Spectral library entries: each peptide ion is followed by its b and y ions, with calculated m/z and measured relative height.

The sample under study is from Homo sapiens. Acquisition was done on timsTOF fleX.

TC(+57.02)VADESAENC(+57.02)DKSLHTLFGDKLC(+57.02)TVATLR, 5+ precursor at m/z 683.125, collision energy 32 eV
(262.086, 50) <b2>
(361.154, 30) <b3>
(389.251, 72) <y3>
(410.721, 53) <y7²⁺>
(432.191, 55) <b4>
(460.288, 59) <y4>
(531.310, 47) <y9²⁺>
(559.356, 42) <y5>
(617.335, 51) <y11²⁺>
(660.404, 45) <y6>
(676.261, 47) <b6>
(690.869, 100) <y12²⁺>
(747.411, 48) <y13²⁺>
(763.293, 36) <b7>
(797.935, 54) <y14²⁺>
(820.435, 41) <y7>
(834.330, 45) <b8>
(866.464, 47) <y15²⁺>
(933.519, 37) <y8>
(966.522, 94) <y17²⁺>
(1016.441, 48) <b18²⁺>
(1030.570, 56) <y18²⁺>
(1061.614, 44) <y9>
(1168.099, 40) <y20²⁺>
(1225.120, 73) <y21²⁺>
(1233.662, 25) <y11>

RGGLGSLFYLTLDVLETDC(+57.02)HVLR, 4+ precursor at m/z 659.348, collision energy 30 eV
(288.203, 18) <y2>
(387.271, 29) <y3>
(394.724, 8) <b8²⁺>
(450.721, 39) <y7²⁺>
(476.256, 37) <b9²⁺>
(515.243, 50) <y8²⁺>
(524.330, 33) <y4>
(528.289, 12) <b6>
(571.785, 37) <y9²⁺>
(583.322, 43) <b11²⁺>
(621.319, 34) <y10²⁺>
(641.373, 53) <b7>
(678.832, 40) <y11²⁺>
(684.361, 33) <y5>
(735.375, 64) <y12²⁺>
(746.912, 11) <b14²⁺>
(785.898, 30) <y13²⁺>
(788.441, 100) <b8>
(799.388, 9) <y6>
(842.440, 26) <y14²⁺>
(900.436, 9) <y7>
(923.972, 34) <y15²⁺>
(951.505, 29) <b9>
(997.506, 31) <y16²⁺>
(1029.478, 69) <y8>
(1064.589, 38) <b10>
(1142.562, 26) <y9>
(1182.617, 20) <y20²⁺>
(1241.631, 9) <y10>
(1356.658, 48) <y11>

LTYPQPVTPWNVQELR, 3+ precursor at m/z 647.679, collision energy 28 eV
(417.246, 26) <y3>
(521.277, 57) <y8²⁺>
(545.304, 7) <y4>
(571.801, 100) <y9²⁺>
(603.314, 43) <b5>
(644.373, 35) <y5>
(700.366, 34) <b6>
(758.416, 44) <y6>
(782.418, 62) <y13²⁺>
(799.435, 41) <b7>
(863.949, 70) <y14²⁺>
(900.483, 26) <b8>
(944.495, 38) <y7>
(1041.548, 37) <y8>
(1142.595, 32) <y9>